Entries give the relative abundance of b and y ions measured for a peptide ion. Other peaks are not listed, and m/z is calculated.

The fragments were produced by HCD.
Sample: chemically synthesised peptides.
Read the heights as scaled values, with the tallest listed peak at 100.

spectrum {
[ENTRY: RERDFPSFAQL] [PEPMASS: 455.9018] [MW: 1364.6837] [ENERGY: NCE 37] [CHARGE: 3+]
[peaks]
[132.102, 55] = y1
[221.630, 2] = b3^2+
[260.160, 2] = y2
[279.143, 51] = b4^2+
[286.151, 6] = b2
[352.677, 18] = b5^2+
[401.204, 10] = b6^2+
[442.252, 4] = b3
[444.720, 100] = b7^2+
[518.254, 88] = b8^2+
[540.777, 5] = y9^2+
[553.773, 36] = b9^2+
[557.279, 19] = b4
[617.802, 13] = b10^2+
[704.347, 2] = b5
[801.400, 3] = b6
[888.432, 6] = b7
[1035.501, 3] = b8
[1106.538, 4] = b9
}

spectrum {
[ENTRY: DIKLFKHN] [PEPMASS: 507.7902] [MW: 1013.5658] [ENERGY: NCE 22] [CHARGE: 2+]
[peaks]
[133.061, 11] = y1
[229.118, 7] = b2
[270.120, 29] = y2
[357.213, 6] = b3
[393.735, 72] = y6^2+
[398.215, 6] = y3
[441.763, 34] = b7^2+
[450.277, 100] = y7^2+
[470.297, 15] = b4
[545.283, 21] = y4
[617.366, 8] = b5
[658.367, 27] = y5
[745.461, 14] = b6
[786.462, 12] = y6
[882.520, 4] = b7
}

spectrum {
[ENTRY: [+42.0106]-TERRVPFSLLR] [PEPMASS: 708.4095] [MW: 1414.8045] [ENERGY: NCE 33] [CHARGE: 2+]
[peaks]
[175.119, 90] = y1
[288.203, 7] = y2
[401.287, 3] = y3
[429.209, 25] = b3
[488.319, 4] = y4
[494.309, 19] = y8^2+
[508.270, 5] = b8^2+
[564.812, 5] = b9^2+
[572.359, 100] = y9^2+
[585.310, 12] = b4
[621.354, 33] = b10^2+
[636.880, 3] = y10^2+
[732.440, 43] = y6
[831.509, 36] = y7
[987.610, 17] = y8
[1241.700, 15] = b10
}

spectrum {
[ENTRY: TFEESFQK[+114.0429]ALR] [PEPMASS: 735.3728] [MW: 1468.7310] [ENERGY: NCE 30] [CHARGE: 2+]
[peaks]
[175.119, 31] = y1
[249.123, 85] = b2
[288.203, 21] = y2
[359.240, 38] = y3
[365.222, 2] = y5^2+
[378.166, 36] = b3
[438.756, 3] = y6^2+
[482.272, 9] = y7^2+
[507.209, 12] = b4
[546.793, 4] = y8^2+
[594.241, 5] = b5
[601.378, 38] = y4
[611.315, 18] = y9^2+
[684.849, 13] = y10^2+
[729.437, 49] = y5
[741.309, 2] = b6
[869.368, 3] = b7
[876.505, 51] = y6
[963.537, 100] = y7
[1092.580, 77] = y8
[1111.505, 3] = b8
[1182.543, 2] = b9
[1221.622, 90] = y9
[1295.627, 2] = b10
[1368.691, 2] = y10
}

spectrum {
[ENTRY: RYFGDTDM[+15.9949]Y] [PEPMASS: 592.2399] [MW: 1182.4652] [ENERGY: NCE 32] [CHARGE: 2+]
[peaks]
[182.081, 18] = y1
[320.172, 6] = b2
[329.117, 11] = y2
[467.240, 10] = b3
[524.262, 8] = b4
[639.289, 43] = b5
[740.336, 13] = b6
[855.363, 100] = b7
[1002.399, 16] = b8
}

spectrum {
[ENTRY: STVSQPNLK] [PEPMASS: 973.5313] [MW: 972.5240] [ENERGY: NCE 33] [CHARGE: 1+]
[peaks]
[147.113, 1] = y1
[189.087, 5] = b2
[260.197, 7] = y2
[288.155, 5] = b3
[374.240, 5] = y3
[375.187, 6] = b4
[471.293, 100] = y4
[503.246, 4] = b5
[599.351, 2] = y5
[686.383, 10] = y6
[714.342, 1] = b7
[785.452, 3] = y7
[827.426, 3] = b8
}

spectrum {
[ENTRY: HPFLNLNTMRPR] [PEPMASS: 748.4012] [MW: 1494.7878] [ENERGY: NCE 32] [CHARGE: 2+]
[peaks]
[175.119, 5] = y1
[235.119, 45] = b2
[272.172, 10] = y2
[382.187, 3] = b3
[428.273, 1] = y3
[495.271, 2] = b4
[557.811, 3] = y9^2+
[559.313, 2] = y4
[631.345, 14] = y10^2+
[660.361, 1] = y5
[661.345, 22] = b11^2+
[679.872, 100] = y11^2+
[774.404, 3] = y6
[887.488, 3] = y7
[1001.531, 6] = y8
[1114.615, 13] = y9
[1224.631, 3] = b10
[1261.683, 17] = y10
[1321.683, 2] = b11
[1358.736, 9] = y11
}

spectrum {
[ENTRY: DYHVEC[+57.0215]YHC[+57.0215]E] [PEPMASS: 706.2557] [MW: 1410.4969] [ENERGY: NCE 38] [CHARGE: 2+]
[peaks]
[148.060, 8] = y1
[308.091, 45] = y2
[416.156, 100] = b3
[445.150, 52] = y3
[515.225, 17] = b4
[567.211, 8] = y8^2+
[608.213, 6] = y4
[644.267, 16] = b5
[768.244, 11] = y5
[804.298, 12] = b6
[897.287, 11] = y6
[967.361, 4] = b7
[996.355, 11] = y7
[1104.420, 1] = b8
[1133.414, 2] = y8
}

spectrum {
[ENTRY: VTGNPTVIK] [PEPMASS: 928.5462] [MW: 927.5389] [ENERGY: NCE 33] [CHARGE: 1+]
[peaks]
[147.113, 7] = y1
[201.123, 16] = b2
[260.197, 15] = y2
[359.265, 14] = y3
[372.188, 39] = b4
[460.313, 5] = y4
[469.241, 12] = b5
[557.366, 100] = y5
[570.288, 40] = b6
[669.357, 37] = b7
[671.409, 6] = y6
[728.430, 19] = y7
[782.441, 12] = b8
[829.478, 11] = y8
}

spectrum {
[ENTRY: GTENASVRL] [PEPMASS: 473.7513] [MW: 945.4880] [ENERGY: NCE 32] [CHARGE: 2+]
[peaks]
[132.102, 21] = y1
[159.076, 17] = b2
[288.203, 27] = y2
[387.271, 24] = y3
[474.303, 100] = y4
[545.341, 53] = y5
[659.383, 78] = y6
[788.426, 45] = y7
[815.401, 4] = b8
}

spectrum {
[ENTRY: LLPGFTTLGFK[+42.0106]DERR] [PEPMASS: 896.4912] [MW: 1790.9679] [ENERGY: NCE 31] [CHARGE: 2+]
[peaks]
[175.119, 13] = y1
[227.175, 4] = b2
[331.220, 9] = y2
[460.263, 12] = y3
[575.290, 2] = y4
[582.312, 2] = y9^2+
[632.836, 2] = y10^2+
[706.370, 2] = y11^2+
[734.881, 2] = y12^2+
[783.407, 100] = y13^2+
[839.949, 9] = y14^2+
[949.485, 3] = y7
[1565.807, 2] = y13
}